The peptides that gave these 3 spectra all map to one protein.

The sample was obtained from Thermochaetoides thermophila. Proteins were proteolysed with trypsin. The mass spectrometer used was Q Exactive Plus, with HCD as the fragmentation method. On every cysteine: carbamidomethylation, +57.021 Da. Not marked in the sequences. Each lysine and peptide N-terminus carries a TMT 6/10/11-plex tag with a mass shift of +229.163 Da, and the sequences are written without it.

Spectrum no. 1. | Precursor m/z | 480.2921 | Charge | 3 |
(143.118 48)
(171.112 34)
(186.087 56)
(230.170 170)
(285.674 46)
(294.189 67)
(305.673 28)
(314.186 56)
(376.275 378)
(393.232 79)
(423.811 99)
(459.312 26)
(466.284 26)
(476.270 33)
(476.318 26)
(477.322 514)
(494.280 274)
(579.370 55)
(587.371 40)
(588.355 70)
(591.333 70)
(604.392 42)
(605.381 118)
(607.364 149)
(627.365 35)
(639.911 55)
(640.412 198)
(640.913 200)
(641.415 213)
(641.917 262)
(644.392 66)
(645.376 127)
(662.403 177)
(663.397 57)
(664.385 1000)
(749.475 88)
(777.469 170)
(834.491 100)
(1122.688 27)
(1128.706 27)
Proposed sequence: YTIGLGQTK
How sure: 0.99
Assigned peaks: {"y1": 376.28, "y2": 477.32, "y3": 605.38, "y4": 662.40, "b1": 393.23, "b2": 494.28, "b3": 607.36, "b4": 664.39, "b5": 777.47, "b6": 834.49, "y2-H2O": 459.31, "y3-H2O": 587.37, "y3-NH3": 588.36, "y3-H2O(2+)": 294.19, "y4-H2O": 644.39, "y4-NH3": 645.38, "b2-H2O": 476.27, "a2": 466.28, "a3": 579.37, "a5": 749.48, "int IG-CO": 143.12, "int IG": 171.11, "int GQ": 186.09, "whole tag": 230.17}

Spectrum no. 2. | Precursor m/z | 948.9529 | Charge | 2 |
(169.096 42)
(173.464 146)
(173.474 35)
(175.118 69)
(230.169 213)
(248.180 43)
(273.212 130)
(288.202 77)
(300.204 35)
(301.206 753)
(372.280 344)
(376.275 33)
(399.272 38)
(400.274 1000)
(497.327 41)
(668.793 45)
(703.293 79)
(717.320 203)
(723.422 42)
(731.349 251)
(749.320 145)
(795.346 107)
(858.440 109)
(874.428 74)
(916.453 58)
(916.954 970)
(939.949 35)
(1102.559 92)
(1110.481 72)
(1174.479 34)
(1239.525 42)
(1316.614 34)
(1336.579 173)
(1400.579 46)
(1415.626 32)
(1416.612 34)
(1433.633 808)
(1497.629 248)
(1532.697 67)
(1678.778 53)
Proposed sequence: AVPPETYDAM[Oxidation]CELR
How sure: 0.99
Assigned peaks: {"y1": 175.12, "y2": 288.20, "y6": 795.35, "y9": 1174.48, "y11": 1400.58, "y12": 1497.63, "y12(2+)": 749.32, "b1": 301.21, "b2": 400.27, "b3": 497.33, "b5": 723.42, "b8": 1102.56, "y6-CH4SO": 731.35, "y9-CH4SO": 1110.48, "y10-CH4SO": 1239.53, "y11-CH4SO": 1336.58, "y12-CH4SO": 1433.63, "y12-CH4SO(2+)": 717.32, "y13-CH4SO": 1532.70, "a1": 273.21, "a2": 372.28, "precursor-CH4SO(2+)": 916.95, "precursor-H2O(2+)": 939.95, "int PPETYD": 703.29, "whole tag": 230.17}

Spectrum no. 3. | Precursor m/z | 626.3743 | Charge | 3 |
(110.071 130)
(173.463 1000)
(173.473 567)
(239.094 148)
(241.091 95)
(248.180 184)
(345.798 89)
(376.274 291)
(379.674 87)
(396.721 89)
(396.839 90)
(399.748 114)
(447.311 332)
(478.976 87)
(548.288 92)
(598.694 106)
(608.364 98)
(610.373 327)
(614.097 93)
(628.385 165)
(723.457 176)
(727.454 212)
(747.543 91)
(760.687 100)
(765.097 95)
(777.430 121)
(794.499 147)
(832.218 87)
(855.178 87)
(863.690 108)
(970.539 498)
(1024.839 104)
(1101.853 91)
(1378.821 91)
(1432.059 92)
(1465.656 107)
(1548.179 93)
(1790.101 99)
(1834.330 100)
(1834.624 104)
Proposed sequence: DAIVVAGDIALYAK
How sure: 0.99
Assigned peaks: {"y1": 376.27, "y2": 447.31, "y3": 610.37, "y4": 723.46, "y5": 794.50, "b4": 628.39, "b5": 727.45, "b8": 970.54}

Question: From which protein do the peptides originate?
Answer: Hydroxymethylglutaryl-CoA synthase (CTHT_0043740, G0S8X1, Chaetomium thermophilum).

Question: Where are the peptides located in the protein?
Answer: YTIGLGQTK (38-46), DAIVVAGDIALYAK (166-179), AVPPETYDAMCELR (430-443).

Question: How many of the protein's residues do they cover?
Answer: 37 of the 483 residues, or 8%.